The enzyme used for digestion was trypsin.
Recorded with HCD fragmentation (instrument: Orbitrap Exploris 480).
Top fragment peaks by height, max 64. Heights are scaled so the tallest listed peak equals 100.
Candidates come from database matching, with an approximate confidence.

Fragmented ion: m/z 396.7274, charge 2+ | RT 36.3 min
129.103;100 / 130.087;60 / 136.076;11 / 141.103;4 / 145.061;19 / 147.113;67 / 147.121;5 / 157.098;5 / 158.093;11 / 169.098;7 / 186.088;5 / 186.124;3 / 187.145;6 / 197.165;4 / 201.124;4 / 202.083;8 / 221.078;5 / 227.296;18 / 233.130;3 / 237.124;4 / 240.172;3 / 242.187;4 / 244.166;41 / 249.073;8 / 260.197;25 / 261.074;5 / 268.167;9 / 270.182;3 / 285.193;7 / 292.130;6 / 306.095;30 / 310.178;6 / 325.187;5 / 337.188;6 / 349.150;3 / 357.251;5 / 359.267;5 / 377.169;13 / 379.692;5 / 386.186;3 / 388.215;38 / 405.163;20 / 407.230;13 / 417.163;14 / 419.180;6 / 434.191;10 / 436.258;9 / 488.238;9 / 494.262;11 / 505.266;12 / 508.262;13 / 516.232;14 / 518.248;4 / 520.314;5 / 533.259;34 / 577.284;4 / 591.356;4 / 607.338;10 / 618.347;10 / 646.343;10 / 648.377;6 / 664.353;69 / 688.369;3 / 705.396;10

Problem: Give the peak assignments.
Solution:
y1-H2O	129.10
y1-NH3	130.09
y1	147.11
int GV	157.10
b2-NH3	169.10
b2	186.12
int VC(+45.99)-CO	221.08
y2-H2O	242.19
int VC(+45.99)	249.07
y2	260.20
b3-NH3	268.17
b3	285.19
int GVC(+45.99)	306.10
y3	359.27
precursor-NH3 2+	388.22
int GVC(+45.99)V	405.16
b4-NH3	417.16
b4	434.19
a5	505.27
y4	508.26
b5-NH3	516.23
b5	533.26
y5	607.34
a6	618.35
b6	646.34
y6	664.35

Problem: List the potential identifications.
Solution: KGVC(+45.99)VLK (almost certain)

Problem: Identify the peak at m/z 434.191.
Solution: The peak at m/z 434.191 is assigned to b4, which represents the first 4 residues (KGVC), charge 1+.

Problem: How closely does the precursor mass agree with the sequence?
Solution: With a calculated m/z of 396.7272, the error comes to +0.6 ppm.

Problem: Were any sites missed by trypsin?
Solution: Count: 1. Location: after K1.

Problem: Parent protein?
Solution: DEAD-box ATP-dependent RNA helicase 12 (RH12, Q9M2E0), residues 259 to 265 (other genes whose proteins hold it: 6).